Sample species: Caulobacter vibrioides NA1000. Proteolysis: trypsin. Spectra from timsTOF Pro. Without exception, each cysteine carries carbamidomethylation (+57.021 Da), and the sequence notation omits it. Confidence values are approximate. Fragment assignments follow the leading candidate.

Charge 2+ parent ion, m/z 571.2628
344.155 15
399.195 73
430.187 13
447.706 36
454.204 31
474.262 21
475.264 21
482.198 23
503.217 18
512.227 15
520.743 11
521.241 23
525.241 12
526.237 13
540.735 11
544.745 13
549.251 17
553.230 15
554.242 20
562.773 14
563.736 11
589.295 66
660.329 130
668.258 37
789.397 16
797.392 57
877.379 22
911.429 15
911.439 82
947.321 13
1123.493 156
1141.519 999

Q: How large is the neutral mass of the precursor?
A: The expression (m/z − 1.00728) × 2 evaluates to 1140.511 Da.

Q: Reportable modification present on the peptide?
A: Modifications to report: none.

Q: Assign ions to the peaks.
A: y3-NH3 at 344.155, y7++ at 399.195, y8-NH3++ at 447.706, a4 at 454.204, y4 at 474.262, b4 at 482.198, y9-NH3++ at 512.227, y9++ at 520.743, a5 at 525.241, b5 at 553.230, y5 at 589.295, y6 at 660.329, b6 at 668.258, y7 at 797.392, y8 at 911.429, precursor at 1141.519

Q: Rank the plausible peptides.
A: TENHADLADR
ID confidence: 99%

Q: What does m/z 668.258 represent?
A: The ion at m/z 668.258 is b6, corresponding to the first 6 residues (TENHAD), charge 1+.

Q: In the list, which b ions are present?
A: b4, b5 and b6.

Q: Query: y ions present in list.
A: y4, y5, y6, y7, y8 and y9.